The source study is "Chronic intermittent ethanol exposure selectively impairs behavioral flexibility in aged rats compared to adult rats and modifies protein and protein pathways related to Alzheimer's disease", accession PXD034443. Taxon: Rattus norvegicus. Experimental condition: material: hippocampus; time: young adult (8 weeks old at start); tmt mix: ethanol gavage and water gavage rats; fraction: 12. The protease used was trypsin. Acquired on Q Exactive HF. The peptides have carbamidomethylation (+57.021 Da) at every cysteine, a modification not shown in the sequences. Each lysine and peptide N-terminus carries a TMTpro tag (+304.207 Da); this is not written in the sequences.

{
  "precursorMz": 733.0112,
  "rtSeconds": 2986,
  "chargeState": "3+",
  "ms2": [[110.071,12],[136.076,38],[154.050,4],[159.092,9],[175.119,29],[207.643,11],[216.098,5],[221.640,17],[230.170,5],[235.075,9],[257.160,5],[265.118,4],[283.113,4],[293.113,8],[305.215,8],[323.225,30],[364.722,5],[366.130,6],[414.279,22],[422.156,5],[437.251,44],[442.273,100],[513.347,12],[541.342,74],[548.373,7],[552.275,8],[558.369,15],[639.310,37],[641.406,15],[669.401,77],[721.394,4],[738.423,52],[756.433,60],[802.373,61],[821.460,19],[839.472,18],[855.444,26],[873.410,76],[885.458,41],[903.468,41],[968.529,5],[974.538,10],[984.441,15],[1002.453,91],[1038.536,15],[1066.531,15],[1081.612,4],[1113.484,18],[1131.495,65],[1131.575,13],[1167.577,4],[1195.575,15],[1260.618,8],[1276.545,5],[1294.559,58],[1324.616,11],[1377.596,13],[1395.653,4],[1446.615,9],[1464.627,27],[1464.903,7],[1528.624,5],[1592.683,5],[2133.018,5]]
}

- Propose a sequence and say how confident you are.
  HVQSM(+15.99)YEEAYSDYVR
Posterior probability: 0.99
Other possibilities: n/a

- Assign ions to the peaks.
  110.071 immonium H, 136.076 immonium Y, 175.119 y1, 216.098 internal QS, 221.640 b1++, 235.075 internal SM(+15.99), 257.160 y2-NH3, 265.118 internal YE-CO, 293.113 internal YE, 305.215 tag ion, 366.130 internal YSD, 414.279 a1, 422.156 internal YEE, 437.251 y3, 442.273 b1, 513.347 a2, 541.342 b2, 552.275 y4, 639.310 y5, 641.406 a3, 669.401 b3, 738.423 b4-H2O, 756.433 b4, 802.373 y6, 839.472 b5-CH4SO, 873.410 y7, 885.458 b5-H2O, 903.468 b5, 984.441 y8-H2O, 1002.453 y8, 1038.536 a6, 1066.531 b6, 1113.484 y9-H2O, 1131.495 y9, 1131.575 b7-CH4SO, 1167.577 a7, 1195.575 b7, 1260.618 b8-CH4SO, 1276.545 y10-H2O, 1294.559 y10, 1324.616 b8, 1377.596 y11-CH4SO, 1395.653 b9, 1464.627 y12-CH4SO, 1528.624 y12, 1592.683 y13-CH4SO

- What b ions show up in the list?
  b1, b2, b3, b4, b5, b6, b7, b8 and b9.

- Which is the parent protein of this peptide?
  Tetraspanin-2 (Tspan2, Q9JJW1), residues 119 to 133.

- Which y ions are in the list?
  y1, y3, y4, y5, y6, y7, y8, y9, y10 and y12.

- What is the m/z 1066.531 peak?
  Peak m/z 1066.531 -> b6: the first 6 residues (HVQSMY), charge 1+.